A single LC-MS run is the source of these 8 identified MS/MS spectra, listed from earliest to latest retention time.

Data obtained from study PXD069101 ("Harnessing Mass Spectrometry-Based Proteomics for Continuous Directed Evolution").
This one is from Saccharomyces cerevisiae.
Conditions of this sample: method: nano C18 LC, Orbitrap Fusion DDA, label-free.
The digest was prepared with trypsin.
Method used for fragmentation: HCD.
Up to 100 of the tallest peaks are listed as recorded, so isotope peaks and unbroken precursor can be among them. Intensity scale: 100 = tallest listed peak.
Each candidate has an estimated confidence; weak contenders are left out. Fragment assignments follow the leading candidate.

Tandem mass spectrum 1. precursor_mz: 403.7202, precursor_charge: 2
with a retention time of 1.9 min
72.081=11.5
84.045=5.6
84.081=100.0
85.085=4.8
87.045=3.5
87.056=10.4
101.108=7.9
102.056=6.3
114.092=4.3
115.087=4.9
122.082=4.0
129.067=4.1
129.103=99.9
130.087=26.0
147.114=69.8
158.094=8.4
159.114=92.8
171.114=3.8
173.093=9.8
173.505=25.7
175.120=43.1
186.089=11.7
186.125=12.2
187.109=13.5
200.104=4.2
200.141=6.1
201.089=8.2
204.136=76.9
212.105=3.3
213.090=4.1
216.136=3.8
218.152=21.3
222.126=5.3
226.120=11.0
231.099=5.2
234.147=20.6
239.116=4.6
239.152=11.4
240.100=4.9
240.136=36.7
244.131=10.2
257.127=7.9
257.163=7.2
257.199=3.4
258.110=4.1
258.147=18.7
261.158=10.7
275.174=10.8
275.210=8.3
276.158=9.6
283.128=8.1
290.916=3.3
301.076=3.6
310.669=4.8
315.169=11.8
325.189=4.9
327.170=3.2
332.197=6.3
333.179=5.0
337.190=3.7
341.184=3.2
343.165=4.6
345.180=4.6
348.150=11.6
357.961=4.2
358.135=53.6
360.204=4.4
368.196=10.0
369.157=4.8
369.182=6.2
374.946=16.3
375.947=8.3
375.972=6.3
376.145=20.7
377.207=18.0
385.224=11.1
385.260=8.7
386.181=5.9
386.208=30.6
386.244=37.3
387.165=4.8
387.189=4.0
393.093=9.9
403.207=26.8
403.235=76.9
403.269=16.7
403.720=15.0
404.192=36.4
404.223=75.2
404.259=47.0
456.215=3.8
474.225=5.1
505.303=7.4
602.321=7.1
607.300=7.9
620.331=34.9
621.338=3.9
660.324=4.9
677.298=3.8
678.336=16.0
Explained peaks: 84.081 Imm-K-NH3, 129.103 y1-H2O, 159.114 a2, 147.114 y1, 620.331 y5, 130.087 y1-NH3, 258.147 y2-H2O, 377.207 y3, 403.720 p++, 187.109 b2, 72.081 Imm-V, 276.158 y2, 101.108 Imm-K, 505.303 y4, 602.321 y5-H2O, 102.056 Imm-E, 84.045 Imm-E-H2O, 474.225 int(DKTE), 660.324 b6, 310.669 y5++, 85.085 Imm-K-NH3 isotope, 345.180 int(DKT), 360.204 y6++, 621.338 y5 isotope, 327.170 int(DKT-H2O)
Peptide: SVDKTEK
Conf.: 0.90
Molecular formula: C33H59N9O14 | Theoretical neutral mass: 805.4181 Da

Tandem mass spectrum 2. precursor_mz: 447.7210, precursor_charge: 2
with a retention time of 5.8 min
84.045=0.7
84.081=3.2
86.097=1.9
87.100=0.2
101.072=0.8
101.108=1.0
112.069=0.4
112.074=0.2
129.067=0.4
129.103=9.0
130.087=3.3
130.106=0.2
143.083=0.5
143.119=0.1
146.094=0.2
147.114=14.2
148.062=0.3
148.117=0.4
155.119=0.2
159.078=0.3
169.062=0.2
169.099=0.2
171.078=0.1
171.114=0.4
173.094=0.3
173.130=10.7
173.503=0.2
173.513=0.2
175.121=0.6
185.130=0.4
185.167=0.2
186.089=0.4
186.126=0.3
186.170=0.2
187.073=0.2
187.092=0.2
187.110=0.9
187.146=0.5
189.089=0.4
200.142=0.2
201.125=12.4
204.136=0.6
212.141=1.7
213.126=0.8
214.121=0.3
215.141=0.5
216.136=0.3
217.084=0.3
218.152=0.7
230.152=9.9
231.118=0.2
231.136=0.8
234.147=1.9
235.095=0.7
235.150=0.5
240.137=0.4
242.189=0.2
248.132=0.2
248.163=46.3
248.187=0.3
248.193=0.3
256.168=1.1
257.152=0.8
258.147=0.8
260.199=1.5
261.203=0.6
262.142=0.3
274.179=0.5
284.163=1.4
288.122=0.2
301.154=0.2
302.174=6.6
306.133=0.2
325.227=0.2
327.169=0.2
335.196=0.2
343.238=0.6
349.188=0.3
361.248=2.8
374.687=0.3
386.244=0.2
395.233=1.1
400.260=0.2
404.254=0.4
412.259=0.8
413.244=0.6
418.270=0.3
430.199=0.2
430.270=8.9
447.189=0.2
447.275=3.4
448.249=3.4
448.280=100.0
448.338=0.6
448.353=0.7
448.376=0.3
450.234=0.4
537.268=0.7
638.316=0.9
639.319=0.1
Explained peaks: 638.316 y6, 101.072 a2, 84.045 Imm-Q-NH3, 537.268 y5, 175.121 y1, 129.067 b2, 450.234 y4, 349.188 y3, 374.687 y7-H2O++, 639.319 y6 isotope
Peptide: AGQTSTSSR
Conf.: 0.90
Molecular formula: C33H59N13O16 | Theoretical neutral mass: 893.4203 Da | Protein match: FACT complex subunit POB3 (POB3, Q04636)

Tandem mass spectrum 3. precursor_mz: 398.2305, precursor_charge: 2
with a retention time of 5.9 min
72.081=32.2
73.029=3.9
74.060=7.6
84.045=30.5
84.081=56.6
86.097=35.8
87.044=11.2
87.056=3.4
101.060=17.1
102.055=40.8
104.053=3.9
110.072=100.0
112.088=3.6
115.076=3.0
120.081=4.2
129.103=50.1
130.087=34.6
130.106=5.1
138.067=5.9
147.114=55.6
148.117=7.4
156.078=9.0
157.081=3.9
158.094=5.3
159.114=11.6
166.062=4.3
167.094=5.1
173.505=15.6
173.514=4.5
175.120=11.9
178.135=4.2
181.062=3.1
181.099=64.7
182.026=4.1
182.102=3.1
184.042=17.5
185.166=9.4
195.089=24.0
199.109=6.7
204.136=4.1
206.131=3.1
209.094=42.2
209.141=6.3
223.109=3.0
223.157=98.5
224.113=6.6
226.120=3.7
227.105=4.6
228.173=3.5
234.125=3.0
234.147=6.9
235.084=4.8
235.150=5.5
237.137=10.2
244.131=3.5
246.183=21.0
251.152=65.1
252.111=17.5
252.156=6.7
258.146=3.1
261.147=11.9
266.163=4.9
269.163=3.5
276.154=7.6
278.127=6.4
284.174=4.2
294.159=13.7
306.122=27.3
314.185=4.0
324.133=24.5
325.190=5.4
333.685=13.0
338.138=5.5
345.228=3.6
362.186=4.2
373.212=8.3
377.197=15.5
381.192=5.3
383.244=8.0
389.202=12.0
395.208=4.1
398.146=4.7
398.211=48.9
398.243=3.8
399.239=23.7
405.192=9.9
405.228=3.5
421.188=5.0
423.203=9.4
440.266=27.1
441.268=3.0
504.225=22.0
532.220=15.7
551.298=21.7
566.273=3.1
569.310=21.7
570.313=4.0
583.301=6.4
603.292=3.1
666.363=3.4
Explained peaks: 110.072 Imm-H, 84.081 Imm-K-NH3, 147.114 y1, 129.103 y1-H2O, 86.097 Imm-L/I, 130.087 y1-NH3, 72.081 Imm-V, 84.045 Imm-Q-NH3, 185.166 a2, 148.117 y1 isotope, 583.301 y5, 130.106 y1-H2O isotope, 204.136 y2, 314.185 y3-H2O, 87.056 Imm-N, 566.273 y5-NH3
Peptide: VLNHQGK
Conf.: 0.90
Molecular formula: C34H58N12O10 | Theoretical neutral mass: 794.4399 Da | Protein match: Phosphoribosylformylglycinamidine synthase (ADE6, P38972)

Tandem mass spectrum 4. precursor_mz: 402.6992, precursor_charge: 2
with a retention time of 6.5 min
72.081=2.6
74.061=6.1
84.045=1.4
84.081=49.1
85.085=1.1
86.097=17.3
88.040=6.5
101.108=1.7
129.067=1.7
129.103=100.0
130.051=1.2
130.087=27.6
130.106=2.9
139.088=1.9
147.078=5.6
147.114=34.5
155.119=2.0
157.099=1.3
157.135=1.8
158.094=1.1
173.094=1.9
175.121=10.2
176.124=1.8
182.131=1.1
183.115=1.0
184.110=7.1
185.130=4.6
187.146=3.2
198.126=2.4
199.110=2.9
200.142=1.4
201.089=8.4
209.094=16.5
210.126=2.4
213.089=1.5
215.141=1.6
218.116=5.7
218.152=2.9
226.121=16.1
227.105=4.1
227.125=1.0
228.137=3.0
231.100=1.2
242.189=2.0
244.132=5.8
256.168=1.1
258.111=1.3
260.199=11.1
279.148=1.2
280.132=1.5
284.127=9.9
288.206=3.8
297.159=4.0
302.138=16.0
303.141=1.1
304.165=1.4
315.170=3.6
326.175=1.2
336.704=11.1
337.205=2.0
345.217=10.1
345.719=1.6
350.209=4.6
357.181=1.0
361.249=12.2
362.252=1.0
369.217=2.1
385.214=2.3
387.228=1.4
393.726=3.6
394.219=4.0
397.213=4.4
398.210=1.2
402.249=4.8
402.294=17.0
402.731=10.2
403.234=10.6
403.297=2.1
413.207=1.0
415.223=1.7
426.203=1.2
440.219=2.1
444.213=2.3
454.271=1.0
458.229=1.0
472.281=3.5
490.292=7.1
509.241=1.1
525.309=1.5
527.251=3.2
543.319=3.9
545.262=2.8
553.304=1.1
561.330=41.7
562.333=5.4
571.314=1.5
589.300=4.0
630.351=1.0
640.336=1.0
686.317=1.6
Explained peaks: 175.121 y1, 74.061 a1, 589.300 y5, 72.081 Imm-V, 385.214 y3-H2O, 176.124 y1 isotope, 686.317 y6-NH3, 84.045 Imm-E-H2O, 304.165 y2, 158.094 y1-NH3
Peptide: TNGEVER
Conf.: 0.90
Molecular formula: C31H53N11O14 | Theoretical neutral mass: 803.3773 Da | Protein match: Cell division control protein 48 (CDC48, P25694)

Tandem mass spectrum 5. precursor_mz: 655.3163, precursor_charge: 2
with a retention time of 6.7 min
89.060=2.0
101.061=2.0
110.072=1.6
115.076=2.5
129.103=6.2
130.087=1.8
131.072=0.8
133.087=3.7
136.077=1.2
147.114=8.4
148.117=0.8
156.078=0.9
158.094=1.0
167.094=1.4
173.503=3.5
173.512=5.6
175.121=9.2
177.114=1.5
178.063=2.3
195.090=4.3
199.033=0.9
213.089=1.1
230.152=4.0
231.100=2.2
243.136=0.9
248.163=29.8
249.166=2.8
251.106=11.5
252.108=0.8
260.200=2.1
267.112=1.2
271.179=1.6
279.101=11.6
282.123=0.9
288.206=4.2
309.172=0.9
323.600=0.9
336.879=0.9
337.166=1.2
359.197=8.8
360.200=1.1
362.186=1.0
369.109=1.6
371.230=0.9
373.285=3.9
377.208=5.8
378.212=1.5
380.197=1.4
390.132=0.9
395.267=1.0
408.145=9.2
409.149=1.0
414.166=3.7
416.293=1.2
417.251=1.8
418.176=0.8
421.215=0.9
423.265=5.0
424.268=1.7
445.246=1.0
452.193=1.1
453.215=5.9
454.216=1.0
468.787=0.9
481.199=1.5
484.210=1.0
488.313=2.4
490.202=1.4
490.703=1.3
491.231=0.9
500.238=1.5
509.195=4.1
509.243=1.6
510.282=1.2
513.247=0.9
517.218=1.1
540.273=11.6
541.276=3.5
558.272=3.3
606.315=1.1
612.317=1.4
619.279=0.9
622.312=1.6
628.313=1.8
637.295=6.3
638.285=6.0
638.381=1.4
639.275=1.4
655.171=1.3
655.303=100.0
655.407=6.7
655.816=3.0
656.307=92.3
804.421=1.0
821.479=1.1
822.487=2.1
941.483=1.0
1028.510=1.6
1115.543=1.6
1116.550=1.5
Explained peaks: 147.114 y1, 129.103 y1-H2O, 195.090 b2, 558.272 y10++, 260.200 y2, 130.087 y1-NH3, 110.072 Imm-H, 1028.510 y9, 1115.543 y10, 481.199 b9-H2O++, 1116.550 y10 isotope, 490.202 b9++, 167.094 a2, 490.703 b9++ isotope, 804.421 y7, 941.483 y8, 282.123 b3, 148.117 y1 isotope
Peptide: GHSSHDEQTAIK
Conf.: 0.90
Molecular formula: C53H84N18O21 | Theoretical neutral mass: 1308.6058 Da | Protein match: 3'(2'),5'-bisphosphate nucleotidase (MET22, P32179)

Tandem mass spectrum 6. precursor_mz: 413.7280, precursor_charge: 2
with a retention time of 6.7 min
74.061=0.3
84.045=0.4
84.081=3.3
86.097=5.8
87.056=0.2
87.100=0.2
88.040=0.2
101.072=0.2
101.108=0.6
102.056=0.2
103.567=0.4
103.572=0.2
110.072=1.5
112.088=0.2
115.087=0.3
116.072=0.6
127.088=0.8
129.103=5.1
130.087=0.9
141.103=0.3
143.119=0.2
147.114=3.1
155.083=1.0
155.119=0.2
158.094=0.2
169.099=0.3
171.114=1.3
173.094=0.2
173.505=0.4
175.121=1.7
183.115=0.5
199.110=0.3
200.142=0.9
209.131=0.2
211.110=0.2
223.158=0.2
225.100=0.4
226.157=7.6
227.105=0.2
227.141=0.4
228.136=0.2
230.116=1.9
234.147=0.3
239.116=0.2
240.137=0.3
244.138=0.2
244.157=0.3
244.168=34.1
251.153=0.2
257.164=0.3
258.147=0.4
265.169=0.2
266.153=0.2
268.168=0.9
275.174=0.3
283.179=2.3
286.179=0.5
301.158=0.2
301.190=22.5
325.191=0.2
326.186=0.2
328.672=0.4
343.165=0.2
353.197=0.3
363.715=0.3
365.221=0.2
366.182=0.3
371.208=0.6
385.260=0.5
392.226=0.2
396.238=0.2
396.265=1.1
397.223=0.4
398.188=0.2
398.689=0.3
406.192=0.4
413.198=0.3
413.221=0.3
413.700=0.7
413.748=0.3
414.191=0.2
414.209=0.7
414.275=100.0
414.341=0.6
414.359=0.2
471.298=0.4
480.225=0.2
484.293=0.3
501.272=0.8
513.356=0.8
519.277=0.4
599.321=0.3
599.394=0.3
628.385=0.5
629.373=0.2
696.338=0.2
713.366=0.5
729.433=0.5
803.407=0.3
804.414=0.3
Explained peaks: 86.097 Imm-L/I, 129.103 y1-H2O, 84.081 Imm-K-NH3, 147.114 y1, 110.072 Imm-H, 130.087 y1-NH3, 200.142 a2, 371.208 y3, 101.108 Imm-K, 713.366 y6, 599.321 y5, 234.147 y2, 353.197 y3-H2O, 484.293 y4, 228.136 b2, 696.338 y6-NH3, 211.110 b2-NH3, 88.040 Imm-D, 87.100 Imm-L/I isotope, 87.056 Imm-N, 343.165 b3
Peptide: LNDIHSK
Conf.: 0.85
Molecular formula: C35H59N11O12 | Theoretical neutral mass: 825.4345 Da

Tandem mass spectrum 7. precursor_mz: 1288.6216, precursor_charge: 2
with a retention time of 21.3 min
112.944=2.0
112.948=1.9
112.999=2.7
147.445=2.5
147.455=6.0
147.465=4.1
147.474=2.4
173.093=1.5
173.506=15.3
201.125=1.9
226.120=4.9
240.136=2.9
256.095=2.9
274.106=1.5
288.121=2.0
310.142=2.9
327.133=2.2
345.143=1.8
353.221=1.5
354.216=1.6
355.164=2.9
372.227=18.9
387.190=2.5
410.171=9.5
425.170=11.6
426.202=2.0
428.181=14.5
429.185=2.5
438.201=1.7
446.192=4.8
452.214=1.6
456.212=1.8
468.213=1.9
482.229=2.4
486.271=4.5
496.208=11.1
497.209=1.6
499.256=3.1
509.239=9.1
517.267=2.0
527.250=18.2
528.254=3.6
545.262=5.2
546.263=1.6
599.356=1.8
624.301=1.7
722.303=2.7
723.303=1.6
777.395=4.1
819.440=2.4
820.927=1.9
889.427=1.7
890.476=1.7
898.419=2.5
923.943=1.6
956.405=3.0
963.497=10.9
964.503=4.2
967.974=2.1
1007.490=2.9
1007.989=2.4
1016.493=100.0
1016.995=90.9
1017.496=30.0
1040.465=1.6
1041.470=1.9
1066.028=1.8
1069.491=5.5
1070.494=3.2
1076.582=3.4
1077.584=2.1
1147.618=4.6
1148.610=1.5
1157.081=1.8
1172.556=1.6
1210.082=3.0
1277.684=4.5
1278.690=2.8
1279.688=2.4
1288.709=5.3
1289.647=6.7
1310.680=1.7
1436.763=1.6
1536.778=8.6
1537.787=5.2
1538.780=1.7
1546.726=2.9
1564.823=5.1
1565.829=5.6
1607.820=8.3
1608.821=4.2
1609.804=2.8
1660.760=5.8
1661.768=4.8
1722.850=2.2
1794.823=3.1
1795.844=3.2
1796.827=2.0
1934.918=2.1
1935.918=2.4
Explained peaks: 1016.493 y19++, 1016.995 y19++ isotope, 1017.496 y19++ 2nd isotope, 372.227 y3, 527.250 b6-H2O, 428.181 b5-H2O, 425.170 int(PPDD), 496.208 int(PPDDA), 963.497 y9, 1536.778 y14, 1607.820 y15, 545.262 b6, 1537.787 y14 isotope, 226.120 int(PQ), 446.192 b5, 1147.618 y11, 486.271 y4, 1608.821 y15 isotope, 964.503 y9 isotope, 528.254 b6-H2O isotope, 1076.582 y10, 1007.490 y19-H2O++, 310.142 int(PPD), 256.095 int(DGT-H2O), 429.185 b5-H2O isotope, 1935.918 y18 isotope, 1007.989 y19-H2O++ isotope, 819.440 y7, 327.133 b4-H2O, 1722.850 y16, 967.974 y18++, 1934.918 y18, 1077.584 y10 isotope, 288.121 b3, 517.267 a6, 1041.470 b11 isotope, 201.125 int(TV), 599.356 y5, 1066.028 y20++, 345.143 b4, 624.301 b7-H2O, 1310.680 y12, 1538.780 y14 2nd isotope, 497.209 int(PPDDA) isotope, 1040.465 b11, 546.263 b6 isotope, 354.216 y3-H2O, 274.106 int(DGT), 173.093 b2
Peptide: TADGTVPPDDAPEYAIGSGYLNPQK
Conf.: 0.99
Molecular formula: C113H170N28O41 | Theoretical neutral mass: 2575.2078 Da | Protein match: L-asparaginase 2-3 (ASP3-3, P0CX78)

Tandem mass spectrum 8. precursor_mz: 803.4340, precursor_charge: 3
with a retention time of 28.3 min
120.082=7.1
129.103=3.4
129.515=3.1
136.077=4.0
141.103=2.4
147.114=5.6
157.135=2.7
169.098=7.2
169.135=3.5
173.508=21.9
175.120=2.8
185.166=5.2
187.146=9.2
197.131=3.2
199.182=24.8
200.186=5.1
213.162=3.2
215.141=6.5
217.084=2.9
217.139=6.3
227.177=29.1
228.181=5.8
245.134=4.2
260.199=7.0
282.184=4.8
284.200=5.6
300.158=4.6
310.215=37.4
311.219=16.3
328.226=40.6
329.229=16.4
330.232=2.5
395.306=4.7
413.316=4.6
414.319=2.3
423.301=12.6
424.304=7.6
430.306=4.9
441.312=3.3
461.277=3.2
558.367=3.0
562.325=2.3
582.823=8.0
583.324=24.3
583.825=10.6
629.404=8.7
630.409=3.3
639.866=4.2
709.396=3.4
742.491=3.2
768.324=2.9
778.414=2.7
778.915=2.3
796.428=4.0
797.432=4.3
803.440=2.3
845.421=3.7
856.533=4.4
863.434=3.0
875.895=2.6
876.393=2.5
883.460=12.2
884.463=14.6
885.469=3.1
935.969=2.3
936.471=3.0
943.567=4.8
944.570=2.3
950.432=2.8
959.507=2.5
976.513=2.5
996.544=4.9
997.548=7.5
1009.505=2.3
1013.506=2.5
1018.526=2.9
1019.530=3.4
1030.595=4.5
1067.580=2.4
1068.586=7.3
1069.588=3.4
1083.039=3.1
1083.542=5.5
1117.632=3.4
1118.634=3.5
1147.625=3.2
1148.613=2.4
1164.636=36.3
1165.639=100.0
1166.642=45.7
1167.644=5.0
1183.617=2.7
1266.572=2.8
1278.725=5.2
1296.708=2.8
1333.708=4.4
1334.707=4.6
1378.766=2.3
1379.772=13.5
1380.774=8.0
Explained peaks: 187.146 y3++, 629.404 y6, 120.082 Imm-F, 260.199 y2, 147.114 y1, 430.306 y4, 943.567 y9, 1334.707 y13 isotope, 1030.595 y10, 856.533 y8, 1333.708 y13, 797.432 p-H2O+++, 845.421 b9-H2O, 1118.634 y11 isotope, 1117.632 y11, 129.103 y1-H2O, 630.409 y6 isotope, 742.491 y7, 863.434 b9, 558.367 y5, 976.513 b10, 803.440 p+++, 944.570 y9 isotope
Peptide: IGSSVGFNTIVSESSSNLAQGILK
Conf.: 0.90
Molecular formula: C104H174N28O37 | Theoretical neutral mass: 2407.2595 Da | Protein match: Glucan endo-1,3-beta-D-glucosidase 1 (DSE4, P53753)